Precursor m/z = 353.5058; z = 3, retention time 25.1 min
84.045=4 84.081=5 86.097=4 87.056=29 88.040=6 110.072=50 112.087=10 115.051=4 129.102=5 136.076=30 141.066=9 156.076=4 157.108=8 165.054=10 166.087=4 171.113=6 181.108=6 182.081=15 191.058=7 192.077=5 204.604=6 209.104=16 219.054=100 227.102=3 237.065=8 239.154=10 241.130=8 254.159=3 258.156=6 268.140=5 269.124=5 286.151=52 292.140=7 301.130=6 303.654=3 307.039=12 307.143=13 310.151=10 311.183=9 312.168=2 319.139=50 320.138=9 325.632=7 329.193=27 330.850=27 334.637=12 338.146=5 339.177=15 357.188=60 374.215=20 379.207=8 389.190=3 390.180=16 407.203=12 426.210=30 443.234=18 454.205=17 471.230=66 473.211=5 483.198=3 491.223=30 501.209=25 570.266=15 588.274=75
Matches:
#1 REANPTAHY [99%]
Mods: none | Monoisotopic mass: 1057.4941 Da | Error: +1.4 ppm | Matched intensity: 62% | Organism: Homo sapiens | Neutral mass: 1057.496 Da
Ions assigned:
m/z 588.274: y5
m/z 471.230: b4
m/z 357.188: b3
m/z 286.151: b2
m/z 319.139: y2
m/z 110.072: H immonium
m/z 136.076: Y immonium
m/z 491.223: y4
m/z 87.056: N immonium
m/z 329.193: a3
m/z 443.234: a4
m/z 454.205: b4-NH3
m/z 209.104: internal-AH
m/z 390.180: y3
m/z 570.266: y5-H2O
m/z 339.177: b3-H2O
m/z 182.081: y1
m/z 407.203: internal-PTAH
m/z 112.087: R-NH3 immonium
m/z 310.151: internal-TAH
m/z 292.140: internal-TAH-H2O
m/z 301.130: y2-H2O
m/z 258.156: a2
m/z 181.108: internal-AH-CO
m/z 473.211: y4-H2O
m/z 269.124: b2-NH3
m/z 268.140: b2-H2O
m/z 84.045: E-H2O immonium

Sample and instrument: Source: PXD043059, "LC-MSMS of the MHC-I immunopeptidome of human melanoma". Biological source: Homo sapiens. Note that the peptides were measured with no protease digestion. The mass spectrometer was orbitrap.